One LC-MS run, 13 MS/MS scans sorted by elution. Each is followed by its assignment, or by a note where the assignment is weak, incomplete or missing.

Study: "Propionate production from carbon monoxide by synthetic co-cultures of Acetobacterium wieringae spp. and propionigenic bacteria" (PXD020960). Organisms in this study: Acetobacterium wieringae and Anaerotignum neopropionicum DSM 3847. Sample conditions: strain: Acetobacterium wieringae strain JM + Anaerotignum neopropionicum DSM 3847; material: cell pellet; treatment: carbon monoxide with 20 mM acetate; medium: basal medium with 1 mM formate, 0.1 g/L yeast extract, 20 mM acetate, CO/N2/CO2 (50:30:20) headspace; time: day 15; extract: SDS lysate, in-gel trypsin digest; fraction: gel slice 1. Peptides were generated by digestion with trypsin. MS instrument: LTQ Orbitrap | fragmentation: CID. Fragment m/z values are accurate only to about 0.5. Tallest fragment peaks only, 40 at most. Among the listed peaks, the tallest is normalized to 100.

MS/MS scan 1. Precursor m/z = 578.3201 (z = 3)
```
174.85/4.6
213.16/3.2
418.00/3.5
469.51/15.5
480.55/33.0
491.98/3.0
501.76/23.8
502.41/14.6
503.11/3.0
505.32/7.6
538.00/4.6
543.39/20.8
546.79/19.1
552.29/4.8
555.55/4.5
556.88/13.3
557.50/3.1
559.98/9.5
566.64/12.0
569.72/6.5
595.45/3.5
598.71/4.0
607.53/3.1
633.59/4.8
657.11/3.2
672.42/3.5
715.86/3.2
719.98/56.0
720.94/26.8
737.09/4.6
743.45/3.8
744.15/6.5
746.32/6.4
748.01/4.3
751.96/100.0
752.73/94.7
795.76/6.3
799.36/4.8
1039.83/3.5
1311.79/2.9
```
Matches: no peptide assigned

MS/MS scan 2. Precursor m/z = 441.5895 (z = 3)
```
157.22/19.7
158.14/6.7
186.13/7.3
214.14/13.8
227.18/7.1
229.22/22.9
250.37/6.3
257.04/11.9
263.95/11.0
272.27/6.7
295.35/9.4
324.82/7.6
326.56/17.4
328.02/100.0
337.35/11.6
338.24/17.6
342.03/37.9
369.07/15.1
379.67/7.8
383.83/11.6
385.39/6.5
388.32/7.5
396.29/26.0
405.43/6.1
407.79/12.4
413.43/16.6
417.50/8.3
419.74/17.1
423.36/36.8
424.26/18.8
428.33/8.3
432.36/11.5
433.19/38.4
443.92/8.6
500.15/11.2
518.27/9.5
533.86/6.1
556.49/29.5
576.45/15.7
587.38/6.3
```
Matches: no reliable match

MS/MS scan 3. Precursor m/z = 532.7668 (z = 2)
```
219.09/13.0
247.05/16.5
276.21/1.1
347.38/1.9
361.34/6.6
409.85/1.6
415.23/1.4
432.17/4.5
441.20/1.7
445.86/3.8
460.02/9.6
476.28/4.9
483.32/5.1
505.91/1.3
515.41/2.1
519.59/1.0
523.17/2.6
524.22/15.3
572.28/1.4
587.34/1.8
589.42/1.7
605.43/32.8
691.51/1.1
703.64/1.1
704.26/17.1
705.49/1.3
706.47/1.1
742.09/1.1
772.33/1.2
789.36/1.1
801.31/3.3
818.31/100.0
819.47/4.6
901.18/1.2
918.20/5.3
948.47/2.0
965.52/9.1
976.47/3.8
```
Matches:
1) NDFVEALEK	55%
Peak labels:
476.28,b4
605.43,b5 +E

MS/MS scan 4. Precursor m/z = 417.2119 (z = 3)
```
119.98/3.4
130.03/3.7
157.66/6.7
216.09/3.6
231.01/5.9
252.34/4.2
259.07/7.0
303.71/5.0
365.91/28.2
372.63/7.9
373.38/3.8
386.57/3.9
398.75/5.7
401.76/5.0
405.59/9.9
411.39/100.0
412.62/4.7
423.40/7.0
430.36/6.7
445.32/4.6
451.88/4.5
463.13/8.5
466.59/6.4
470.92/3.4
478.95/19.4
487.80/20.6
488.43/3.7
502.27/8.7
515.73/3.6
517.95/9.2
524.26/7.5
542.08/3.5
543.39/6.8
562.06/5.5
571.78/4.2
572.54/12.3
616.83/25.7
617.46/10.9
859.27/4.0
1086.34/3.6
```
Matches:
1) FKDLGEEHFK	70%
2) QFEDGYHIIK	15%
Different peptides fit this precursor.
Peak labels (top candidate):
216.09,y3 2+ +HFK
859.27,y7
430.36,y7 2+
487.80,y8 2+ +D
259.07,b2-NH3
478.95,b8 2+ or y8-H2O 2+
411.39,p-H2O 3+

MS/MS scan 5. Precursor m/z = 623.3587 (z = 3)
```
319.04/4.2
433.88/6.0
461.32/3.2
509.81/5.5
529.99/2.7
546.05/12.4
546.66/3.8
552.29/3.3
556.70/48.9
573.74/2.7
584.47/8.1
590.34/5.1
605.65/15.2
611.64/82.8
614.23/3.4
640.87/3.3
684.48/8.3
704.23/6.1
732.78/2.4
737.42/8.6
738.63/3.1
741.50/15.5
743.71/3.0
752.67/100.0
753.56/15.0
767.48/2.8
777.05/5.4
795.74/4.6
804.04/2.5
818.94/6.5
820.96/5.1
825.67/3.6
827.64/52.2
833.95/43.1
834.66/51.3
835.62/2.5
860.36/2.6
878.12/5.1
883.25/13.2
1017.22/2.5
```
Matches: no reliable match

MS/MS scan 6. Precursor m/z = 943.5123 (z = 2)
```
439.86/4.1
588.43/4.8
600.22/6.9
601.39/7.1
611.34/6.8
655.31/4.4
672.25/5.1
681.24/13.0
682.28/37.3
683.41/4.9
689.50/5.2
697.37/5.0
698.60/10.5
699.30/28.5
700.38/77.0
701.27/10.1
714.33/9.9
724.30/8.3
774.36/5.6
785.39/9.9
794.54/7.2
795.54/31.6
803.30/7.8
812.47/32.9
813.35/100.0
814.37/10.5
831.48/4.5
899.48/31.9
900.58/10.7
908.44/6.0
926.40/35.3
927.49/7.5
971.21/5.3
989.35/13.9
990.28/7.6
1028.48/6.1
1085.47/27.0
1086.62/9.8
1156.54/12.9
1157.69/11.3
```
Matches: unknown

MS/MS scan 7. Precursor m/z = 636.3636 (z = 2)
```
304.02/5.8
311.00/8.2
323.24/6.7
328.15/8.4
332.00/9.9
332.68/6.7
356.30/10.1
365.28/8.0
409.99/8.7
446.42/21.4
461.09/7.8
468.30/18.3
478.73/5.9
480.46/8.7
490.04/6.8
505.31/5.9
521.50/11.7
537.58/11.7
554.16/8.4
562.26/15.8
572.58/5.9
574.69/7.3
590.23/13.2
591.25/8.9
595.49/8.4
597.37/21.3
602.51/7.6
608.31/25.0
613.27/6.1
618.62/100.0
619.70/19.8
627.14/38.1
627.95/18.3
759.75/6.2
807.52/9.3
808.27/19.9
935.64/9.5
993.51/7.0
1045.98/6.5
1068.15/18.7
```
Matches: unknown

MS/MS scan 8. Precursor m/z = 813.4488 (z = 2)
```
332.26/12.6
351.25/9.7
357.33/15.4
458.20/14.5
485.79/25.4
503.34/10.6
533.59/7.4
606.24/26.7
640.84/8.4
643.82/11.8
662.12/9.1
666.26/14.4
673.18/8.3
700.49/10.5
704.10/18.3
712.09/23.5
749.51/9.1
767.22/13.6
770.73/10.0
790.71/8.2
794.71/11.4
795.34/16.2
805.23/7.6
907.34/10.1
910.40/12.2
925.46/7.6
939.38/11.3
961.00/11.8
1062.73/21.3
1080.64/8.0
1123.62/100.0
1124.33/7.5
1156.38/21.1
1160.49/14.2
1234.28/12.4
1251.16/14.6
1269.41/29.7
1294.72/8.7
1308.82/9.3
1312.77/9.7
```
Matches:
1) GLM(+15.99)ANPSGGIIELPIK	70%
Peak labels:
357.33,y3 +PIK
712.09,y6 +IEL
939.38,y9 +GGI
1123.62,y11 +PS
1308.82,y13 +AN
1156.38,b12
1269.41,b13 +L
805.23,p-NH3 2+

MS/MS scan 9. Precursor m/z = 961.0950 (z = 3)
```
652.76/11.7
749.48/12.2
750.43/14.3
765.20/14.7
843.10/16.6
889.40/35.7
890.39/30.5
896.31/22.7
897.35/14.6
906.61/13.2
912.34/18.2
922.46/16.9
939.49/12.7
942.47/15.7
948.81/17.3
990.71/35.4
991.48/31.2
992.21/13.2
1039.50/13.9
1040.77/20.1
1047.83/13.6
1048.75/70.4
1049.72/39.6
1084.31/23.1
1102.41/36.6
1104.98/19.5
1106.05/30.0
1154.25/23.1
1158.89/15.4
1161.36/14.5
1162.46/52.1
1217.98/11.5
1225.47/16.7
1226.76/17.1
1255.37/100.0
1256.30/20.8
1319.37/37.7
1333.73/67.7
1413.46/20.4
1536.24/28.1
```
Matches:
1) YSIADYELM(+15.99)PTIAISDADMM(+15.99)MDQPK	25%
2) YSIADYELM(+15.99)PTIAISDADMMM(+15.99)DQPK	20%
3) YSIADYELM(+15.99)PTIAISDADM(+15.99)MMDQPK	15%
The site of the modification is ambiguous.
Peak labels (top candidate):
765.20,y6
896.31,y7 +M
1102.41,b9
1413.46,b12 +PTI
843.10,b15 2+ +AIS
1255.37,b22 2+
1319.37,b23 2+ +Q
897.35,y7 isotope

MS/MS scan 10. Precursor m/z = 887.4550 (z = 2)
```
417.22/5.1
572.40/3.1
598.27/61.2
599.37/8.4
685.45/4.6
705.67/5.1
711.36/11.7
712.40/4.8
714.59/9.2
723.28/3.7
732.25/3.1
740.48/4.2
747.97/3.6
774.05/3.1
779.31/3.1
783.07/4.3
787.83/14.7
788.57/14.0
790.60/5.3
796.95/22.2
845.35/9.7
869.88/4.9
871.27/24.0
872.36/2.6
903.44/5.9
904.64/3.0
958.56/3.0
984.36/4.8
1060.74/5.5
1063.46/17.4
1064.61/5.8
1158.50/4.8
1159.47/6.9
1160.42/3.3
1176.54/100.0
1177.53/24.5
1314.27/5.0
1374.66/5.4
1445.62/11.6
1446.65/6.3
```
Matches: unidentified

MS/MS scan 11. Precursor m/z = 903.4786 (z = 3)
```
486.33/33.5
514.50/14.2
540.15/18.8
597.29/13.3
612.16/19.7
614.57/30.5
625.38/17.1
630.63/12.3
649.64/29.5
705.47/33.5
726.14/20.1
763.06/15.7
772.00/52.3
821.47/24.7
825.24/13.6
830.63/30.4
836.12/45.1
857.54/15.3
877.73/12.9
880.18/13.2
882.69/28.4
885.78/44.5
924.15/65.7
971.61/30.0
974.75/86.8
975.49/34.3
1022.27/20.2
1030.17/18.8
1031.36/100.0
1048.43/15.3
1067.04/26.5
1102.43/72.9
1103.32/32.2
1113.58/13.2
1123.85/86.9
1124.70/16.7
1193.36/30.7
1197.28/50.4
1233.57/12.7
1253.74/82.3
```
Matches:
1) TTLFNALTGSNQFVGNWPGVTVEKK	90%
Elemental formula: C123H190N32O37; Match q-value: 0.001; Stretches of unproven order: G9-W17, P18-K25
Peak labels:
857.54,y8
924.15,y17 2+
974.75,y18 2+ +T
1031.36,y19 2+ +L
1067.04,y20 2+ +A
1123.85,y21 2+ +N
1197.28,y22 2+ +F
1253.74,y23 2+ +L
836.12,y23 3+
1022.27,y19-H2O 2+

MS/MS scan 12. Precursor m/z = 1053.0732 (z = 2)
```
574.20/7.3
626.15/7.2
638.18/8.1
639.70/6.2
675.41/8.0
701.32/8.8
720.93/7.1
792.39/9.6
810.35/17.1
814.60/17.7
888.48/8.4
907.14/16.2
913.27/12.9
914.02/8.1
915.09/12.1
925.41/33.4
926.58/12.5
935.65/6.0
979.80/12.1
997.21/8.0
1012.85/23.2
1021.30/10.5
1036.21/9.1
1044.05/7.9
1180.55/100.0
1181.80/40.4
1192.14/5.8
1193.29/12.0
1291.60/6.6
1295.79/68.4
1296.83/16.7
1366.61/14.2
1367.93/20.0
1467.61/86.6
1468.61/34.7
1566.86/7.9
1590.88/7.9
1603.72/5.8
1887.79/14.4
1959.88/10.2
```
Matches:
1) IYDM(+15.99)VTADPAVVLGEIALAK	90%
Elemental formula: C95H157N21O30S; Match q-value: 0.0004; Stretches of unproven order: I1-Y2, D3-M4, P9-A10, G14-E15, I16-L18, A19-K20
Peak labels:
701.32,y7
814.60,y8 +L
913.27,y9 +V
1012.85,y10 +V
1180.55,y12 +PA
1295.79,y13 +D
1366.61,y14 +A
1467.61,y15 +T
1566.86,y16 +V
915.09,y18 2+ +DM(+15.99)
638.18,b5
810.35,b7 +TA
925.41,b8 +D
1291.60,b12
1590.88,b15 +LGE
1887.79,b18 +IAL
626.15,y6-H2O
792.39,b7-H2O
907.14,b8-H2O
1044.05,p-H2O 2+
926.58,b8 isotope
1296.83,y13 isotope
1468.61,y15 isotope

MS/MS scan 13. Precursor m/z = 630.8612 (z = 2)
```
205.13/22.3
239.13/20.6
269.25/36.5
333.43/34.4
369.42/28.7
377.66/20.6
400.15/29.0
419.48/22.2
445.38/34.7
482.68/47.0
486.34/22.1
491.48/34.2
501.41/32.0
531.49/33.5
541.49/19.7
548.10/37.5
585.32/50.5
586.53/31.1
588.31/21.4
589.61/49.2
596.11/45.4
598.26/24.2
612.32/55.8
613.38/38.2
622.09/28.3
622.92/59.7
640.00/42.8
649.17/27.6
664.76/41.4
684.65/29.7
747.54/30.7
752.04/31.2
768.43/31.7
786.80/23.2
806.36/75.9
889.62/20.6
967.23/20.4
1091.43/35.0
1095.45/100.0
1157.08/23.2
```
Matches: no peptide assigned